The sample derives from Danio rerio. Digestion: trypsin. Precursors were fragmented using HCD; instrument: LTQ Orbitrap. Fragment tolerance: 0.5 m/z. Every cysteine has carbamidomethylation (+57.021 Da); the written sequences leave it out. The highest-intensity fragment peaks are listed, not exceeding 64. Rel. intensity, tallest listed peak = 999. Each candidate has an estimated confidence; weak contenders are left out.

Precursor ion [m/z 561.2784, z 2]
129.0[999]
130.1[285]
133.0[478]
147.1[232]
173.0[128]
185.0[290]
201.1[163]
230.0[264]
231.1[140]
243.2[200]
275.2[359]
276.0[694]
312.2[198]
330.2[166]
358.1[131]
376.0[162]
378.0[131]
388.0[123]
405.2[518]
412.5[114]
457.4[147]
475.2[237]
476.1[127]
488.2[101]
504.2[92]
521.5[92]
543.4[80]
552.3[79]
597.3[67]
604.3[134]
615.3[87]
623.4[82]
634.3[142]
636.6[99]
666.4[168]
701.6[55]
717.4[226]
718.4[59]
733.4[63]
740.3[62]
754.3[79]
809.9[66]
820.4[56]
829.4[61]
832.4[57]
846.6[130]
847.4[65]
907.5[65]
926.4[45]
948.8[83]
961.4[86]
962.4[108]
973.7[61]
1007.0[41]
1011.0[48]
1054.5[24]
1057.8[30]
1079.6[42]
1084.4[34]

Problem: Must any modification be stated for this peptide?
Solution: None.

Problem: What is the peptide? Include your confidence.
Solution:
1) CDELESLKK [very strong]

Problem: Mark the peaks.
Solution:
y1-H2O: 129.0
a1: 133.0
y1: 147.1
y2: 275.2
b2: 276.0
b3: 405.2
y4-H2O: 457.4
y4: 475.2
b8 2+: 488.2
p-H2O 2+: 552.3
y5: 604.3
y6: 717.4
y6 iso1: 718.4
y7: 846.6
y8: 961.4